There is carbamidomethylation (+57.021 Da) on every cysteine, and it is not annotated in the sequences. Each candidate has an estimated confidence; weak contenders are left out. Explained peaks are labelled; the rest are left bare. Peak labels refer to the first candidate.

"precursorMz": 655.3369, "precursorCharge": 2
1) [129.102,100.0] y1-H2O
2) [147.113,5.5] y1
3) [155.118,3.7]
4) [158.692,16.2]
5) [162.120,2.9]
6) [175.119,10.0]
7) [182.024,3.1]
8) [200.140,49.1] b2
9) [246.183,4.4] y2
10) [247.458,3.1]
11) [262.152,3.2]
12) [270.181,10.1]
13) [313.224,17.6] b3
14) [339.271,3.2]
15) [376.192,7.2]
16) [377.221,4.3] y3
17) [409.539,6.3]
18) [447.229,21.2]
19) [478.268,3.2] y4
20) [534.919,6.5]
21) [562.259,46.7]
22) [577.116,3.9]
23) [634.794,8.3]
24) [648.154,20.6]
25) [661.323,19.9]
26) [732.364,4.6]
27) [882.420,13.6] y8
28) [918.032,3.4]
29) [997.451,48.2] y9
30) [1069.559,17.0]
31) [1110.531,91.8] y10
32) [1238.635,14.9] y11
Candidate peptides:
1. AKLDSSETTMVK (almost certain)
Mods: none
Molecular formula: C54H96N14O21S
Monoisotopic mass: 1308.6595 Da
Intensity explained: 61%
Bonds covered: 8 of 11
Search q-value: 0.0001
Protein: SUMO-activating enzyme subunit 1 (SAE1, Q9UBE0)
Protein positions: 197-208
Neutral mass: 1308.659 Da
Order not shown by the fragments: S5-T8

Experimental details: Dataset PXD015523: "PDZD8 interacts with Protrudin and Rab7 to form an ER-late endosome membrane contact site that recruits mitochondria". organism=Homo sapiens. Conditions of this sample: strain: HCT116; material: cells; treatment: DSP crosslinking; extract: immunoprecipitation, on-bead tryptic digest. Digestion protease: trypsin. Acquisition was done on Q Exactive Plus. Multiply charged fragments may be listed at their singly charged m/z, since the data were charge-deconvoluted.